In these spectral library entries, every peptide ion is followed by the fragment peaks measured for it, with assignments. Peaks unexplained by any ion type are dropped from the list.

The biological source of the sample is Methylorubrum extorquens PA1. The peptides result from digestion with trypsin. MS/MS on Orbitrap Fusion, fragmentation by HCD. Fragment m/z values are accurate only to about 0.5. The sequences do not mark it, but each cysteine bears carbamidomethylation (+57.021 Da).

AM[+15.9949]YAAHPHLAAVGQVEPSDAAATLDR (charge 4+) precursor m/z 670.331
175.11;20 y1
219.06;14 b2
504.35;22 y4
540.31;25 b10(2+)
575.62;52 y5
625.50;43 b12(2+)
646.53;21 y6
661.27;45 b6
662.27;18 b6+i
717.80;100 b14(2+) or y7
767.60;43 b15(2+)
832.31;39 b16(2+) or y8
1016.62;30 y10
Probability correct: 0.99

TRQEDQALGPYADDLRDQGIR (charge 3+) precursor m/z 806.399
175.06;15 y1
429.18;63 y7(2+)
455.26;7 y4-H2O
473.28;54 y4
474.13;8 y4+i
486.92;30 y8(2+) or y13-H2O(3+)
500.45;5 b9(2+)
515.20;5 b4
630.38;35 b11(2+) or b5
709.82;8 y12(2+)
738.40;7 y13(2+)
830.33;5 y15(2+)
894.40;16 y16(2+)
973.31;100 b17(2+)
999.50;7 b9
1037.02;6 b18(2+)
1070.54;4 y9-NH3
1080.87;15 y19(2+)
1122.41;23 b20(2+)
1560.63;12 b14
1561.68;14 b14+i
Probability correct: 0.99

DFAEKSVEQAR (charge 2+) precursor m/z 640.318
175.16;18 y1
235.11;44 a2
263.08;36 b2
334.17;24 b3
374.22;19 y3
463.23;20 b4
473.76;15 y8(2+)
503.28;21 y4
509.33;56 y9(2+)
582.77;49 y10(2+)
602.36;25 y5
660.34;10 b6-H2O
689.43;100 y6
690.33;31 y6+i
817.46;55 y7
818.42;13 y7+i
946.57;14 y8
947.57;10 y8+i
1017.65;19 y9
Probability correct: 0.99

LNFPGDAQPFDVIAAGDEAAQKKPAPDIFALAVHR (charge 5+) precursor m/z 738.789
228.17;58 b2
375.29;23 b3
482.37;15 y4
570.03;25 y10(2+)
666.52;21 y6
712.29;100 y20(3+)
735.18;88 precursor-H2O(5+)
759.54;55 y22(3+)
797.54;57 y23(3+)
813.49;18 y7
830.13;62 y24(3+)
881.54;25 y16(2+)
926.55;15 y8
949.96;54 y27(3+)
981.65;12 y18(2+)
1138.94;26 y22(2+)
1306.86;13 y12
Probability correct: 0.99